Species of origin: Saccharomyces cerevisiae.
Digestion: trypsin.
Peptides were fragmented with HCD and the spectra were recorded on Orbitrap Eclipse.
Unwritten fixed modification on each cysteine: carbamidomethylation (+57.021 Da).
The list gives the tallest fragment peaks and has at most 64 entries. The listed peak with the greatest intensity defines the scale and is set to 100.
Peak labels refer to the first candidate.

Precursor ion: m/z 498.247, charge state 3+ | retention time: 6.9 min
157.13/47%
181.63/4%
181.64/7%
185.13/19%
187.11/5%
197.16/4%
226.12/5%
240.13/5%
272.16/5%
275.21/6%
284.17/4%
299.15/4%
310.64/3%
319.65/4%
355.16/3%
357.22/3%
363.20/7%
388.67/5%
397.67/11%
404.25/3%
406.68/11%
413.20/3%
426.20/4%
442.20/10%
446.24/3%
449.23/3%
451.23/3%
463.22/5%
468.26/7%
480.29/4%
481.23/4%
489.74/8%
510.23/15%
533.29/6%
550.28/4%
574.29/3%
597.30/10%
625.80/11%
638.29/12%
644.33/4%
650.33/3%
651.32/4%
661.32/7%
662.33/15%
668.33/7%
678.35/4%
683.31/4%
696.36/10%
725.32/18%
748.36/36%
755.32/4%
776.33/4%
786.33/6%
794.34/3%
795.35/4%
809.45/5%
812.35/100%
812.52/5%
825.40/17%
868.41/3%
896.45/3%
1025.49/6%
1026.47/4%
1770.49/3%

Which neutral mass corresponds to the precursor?
Computed: 1491.719 Da. Method: (m/z − 1.00728) × 3.

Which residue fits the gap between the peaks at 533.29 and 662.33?
The peaks are 129.04 apart, matching glutamate (E) with residue mass 129.04.

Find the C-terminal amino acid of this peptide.
K (lysine).

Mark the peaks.
m/z 275.21: y2 +KK
m/z 404.25: y3 +E
m/z 533.29: y4 +E
m/z 662.33: y5 +E
m/z 825.40: y6 +Y
m/z 413.20: y6^2+
m/z 1025.49: y8 +EA
m/z 625.80: y10^2+ +PQ
m/z 468.26: b4
m/z 597.30: b5 +E
m/z 299.15: b5^2+
m/z 668.33: b6 +A
m/z 644.33: y5-H2O
m/z 226.12: b2-NH3
m/z 451.23: b4-NH3
m/z 650.33: b6-H2O
m/z 651.32: b6-NH3
m/z 355.16: internal PQE
m/z 426.20: internal PQEA

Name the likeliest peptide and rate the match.
KNPQEAYEEEKK, probability 99%

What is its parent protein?
Vacuolar transporter chaperone 3 complex subunit 3 (VTC3, Q02725), residues 559 to 570.